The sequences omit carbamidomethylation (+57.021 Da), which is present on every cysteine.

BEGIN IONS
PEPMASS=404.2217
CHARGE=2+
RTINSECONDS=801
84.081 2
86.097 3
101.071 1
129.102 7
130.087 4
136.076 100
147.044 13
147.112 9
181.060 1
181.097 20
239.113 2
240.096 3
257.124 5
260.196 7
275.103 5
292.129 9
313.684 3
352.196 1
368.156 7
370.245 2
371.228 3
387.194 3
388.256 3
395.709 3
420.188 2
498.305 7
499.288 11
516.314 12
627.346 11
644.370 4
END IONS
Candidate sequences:
- YGANIAAK | 90%
PTMs: none; Matched intensity: 67%; Bonds covered: 3 of 7; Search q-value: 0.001; Protein match: Uncharacterized protein (100120738, A0A7M7LQU2); Location: 304-311; Organism: Nasonia vitripennis
Marked peaks: 84.081 = Imm-K-NH3, 86.097 = Imm-L/I, 129.102 = y1-H2O+, 130.087 = y1-NH3+, 136.076 = Imm-Y, 147.112 = y1+, 292.129 = b3+, 395.709 = prec-NH3++, 499.288 = y5-NH3+, 516.314 = y5+, 627.346 = y7-NH3+, 644.370 = y7+

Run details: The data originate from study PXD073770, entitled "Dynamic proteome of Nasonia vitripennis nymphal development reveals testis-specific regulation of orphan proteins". Sample species: Nasonia vitripennis. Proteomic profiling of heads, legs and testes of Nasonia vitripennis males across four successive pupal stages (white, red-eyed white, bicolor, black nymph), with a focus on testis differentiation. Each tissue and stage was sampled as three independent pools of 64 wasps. Proteolysis was carried out with trypsin. The experiment used Q Exactive HF as its mass spectrometer.